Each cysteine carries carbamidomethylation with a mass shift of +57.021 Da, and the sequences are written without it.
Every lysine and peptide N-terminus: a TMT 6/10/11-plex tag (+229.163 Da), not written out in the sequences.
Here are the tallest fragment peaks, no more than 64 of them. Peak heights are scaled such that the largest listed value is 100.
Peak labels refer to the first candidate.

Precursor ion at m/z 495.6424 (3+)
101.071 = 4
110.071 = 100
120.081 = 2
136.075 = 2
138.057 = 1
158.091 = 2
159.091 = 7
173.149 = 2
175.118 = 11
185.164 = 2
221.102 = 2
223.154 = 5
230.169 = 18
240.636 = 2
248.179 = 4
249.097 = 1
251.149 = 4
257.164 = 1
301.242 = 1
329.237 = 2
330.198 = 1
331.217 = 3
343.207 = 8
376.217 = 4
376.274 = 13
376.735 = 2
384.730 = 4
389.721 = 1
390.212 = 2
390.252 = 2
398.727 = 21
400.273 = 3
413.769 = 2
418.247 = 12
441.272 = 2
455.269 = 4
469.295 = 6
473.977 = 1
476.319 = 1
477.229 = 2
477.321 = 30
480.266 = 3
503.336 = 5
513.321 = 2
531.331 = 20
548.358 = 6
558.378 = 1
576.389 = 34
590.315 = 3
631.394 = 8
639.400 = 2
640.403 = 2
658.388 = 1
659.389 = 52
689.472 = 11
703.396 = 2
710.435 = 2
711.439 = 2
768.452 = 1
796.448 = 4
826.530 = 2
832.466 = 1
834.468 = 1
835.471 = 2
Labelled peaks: 376.274 = y1 +K, 477.321 = y2 +T, 576.389 = y3 +V, 689.472 = y4 +L, 826.530 = y5 +H, 413.769 = y5 2+, 331.217 = b1 +T, 418.247 = b2 +S, 531.331 = b3 +L, 659.389 = b4 +Q, 796.448 = b5 +H, 398.727 = b5 2+, 455.269 = b6 2+ +L, 558.378 = y3-H2O, 513.321 = b3-H2O, 389.721 = b5-H2O 2+, 390.212 = b5-NH3 2+, 390.252 = a2, 503.336 = a3, 631.394 = a4, 768.452 = a5, 223.154 = int(HL-CO), 251.149 = int(HL), 101.071 = immonium Q, 110.071 = immonium H, 230.169 = intact tag
Candidates, best first:
#1 TSLQHLVTK (confidence 99%)
Chemical formula: C61[13C]8H119N15[15N]2O18 | Calculated monoisotopic mass: 1483.9128 Da | Error: -5.0 ppm | Intensity explained: 78% | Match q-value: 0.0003 | Protein: Kinesin-like protein KIF15 (Kif15, Q6P9L6) | Taxon: Mus musculus | Neutral mass: 1483.905 Da | Order not shown by the fragments: none

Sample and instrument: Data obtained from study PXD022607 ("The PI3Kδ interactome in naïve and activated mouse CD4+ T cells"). Sample origin: Mus musculus. Sample conditions: material: CD4+ T cell blasts; extract: streptavidin affinity purification; mixed: p110δ-AviTag vs control pull-down, unstimulated vs TCR-stimulated. For digestion, trypsin was used. Measured on Q Exactive Plus (HCD).